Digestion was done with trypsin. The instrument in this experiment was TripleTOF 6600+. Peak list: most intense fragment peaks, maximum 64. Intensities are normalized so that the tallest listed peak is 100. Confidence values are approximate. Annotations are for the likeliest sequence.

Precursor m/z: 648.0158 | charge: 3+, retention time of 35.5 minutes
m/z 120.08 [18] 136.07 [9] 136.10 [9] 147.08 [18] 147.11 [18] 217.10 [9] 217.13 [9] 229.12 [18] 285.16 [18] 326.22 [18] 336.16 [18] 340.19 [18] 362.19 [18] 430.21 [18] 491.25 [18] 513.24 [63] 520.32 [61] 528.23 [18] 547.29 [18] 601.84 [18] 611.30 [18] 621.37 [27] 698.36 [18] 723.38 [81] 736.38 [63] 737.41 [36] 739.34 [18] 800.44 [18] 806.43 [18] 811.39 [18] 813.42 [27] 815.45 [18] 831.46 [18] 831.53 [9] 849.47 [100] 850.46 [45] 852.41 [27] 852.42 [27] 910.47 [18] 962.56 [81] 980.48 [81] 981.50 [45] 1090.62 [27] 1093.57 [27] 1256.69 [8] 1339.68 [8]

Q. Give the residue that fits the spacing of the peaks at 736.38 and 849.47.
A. Observed difference: 113.09. Matching residue: leucine or isoleucine (L/I). Residue mass: 113.08.

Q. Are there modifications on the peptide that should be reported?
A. No, none to report.

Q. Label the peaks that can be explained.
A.
147.11 y1
520.32 y4
736.38 y6
849.47 y7
962.56 y8
1090.62 y9
513.24 b4
723.38 b6
362.19 b6++
852.42 b7
980.48 b8
1093.57 b9
547.29 b9++
831.46 y7-H2O
229.12 internal DI
120.08 imm(F)
136.07 imm(Y)

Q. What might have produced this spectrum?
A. FHDIPLEQLLDTPYLK (99%)

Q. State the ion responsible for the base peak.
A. The peak at m/z 849.47 is assigned to y7, which represents the last 7 residues (LDTPYLK), charge 1+.

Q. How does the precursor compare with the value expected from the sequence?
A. The theoretical value, m/z 648.0155, yields a relative error of +0.4 ppm.